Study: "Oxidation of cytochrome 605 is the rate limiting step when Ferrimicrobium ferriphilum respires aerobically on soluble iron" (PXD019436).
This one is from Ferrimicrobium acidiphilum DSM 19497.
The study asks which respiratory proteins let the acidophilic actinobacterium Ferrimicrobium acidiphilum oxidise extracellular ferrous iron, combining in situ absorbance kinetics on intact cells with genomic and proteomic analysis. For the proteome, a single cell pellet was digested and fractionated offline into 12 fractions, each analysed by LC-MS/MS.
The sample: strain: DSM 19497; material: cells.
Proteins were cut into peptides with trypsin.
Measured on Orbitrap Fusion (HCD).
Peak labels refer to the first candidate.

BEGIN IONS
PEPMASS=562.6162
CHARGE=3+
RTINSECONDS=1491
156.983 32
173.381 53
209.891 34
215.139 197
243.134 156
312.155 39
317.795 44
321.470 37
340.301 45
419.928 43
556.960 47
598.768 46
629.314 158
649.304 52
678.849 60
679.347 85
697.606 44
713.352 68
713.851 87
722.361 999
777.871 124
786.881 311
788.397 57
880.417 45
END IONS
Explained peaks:
629.31	y_10(2+)
678.85	y_11(2+)
722.36	y_12(2+)
786.88	y_13(2+)
243.13	b_2
713.35	y_12-H2O(2+)
713.85	y_12-NH3(2+)
777.87	y_13-H2O(2+)
312.16	b_3-H2O
215.14	a_2
679.35	y_11(2+) isotope
Ranked matches: {"LESVETISREEHEK": "90%"}
Theoretical neutral mass: 1684.8268 Da; Precursor error: -0.0 ppm; Explained intensity: 80%; Cleavages seen: 4 of 13; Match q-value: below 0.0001; Protein match: EcoKI restriction-modification system protein HsdS (FEAC_14230, A0A0D8FWZ5); Protein positions: 53-66; Organism: Ferrimicrobium acidiphilum; Precursor neutral mass: 1684.827 Da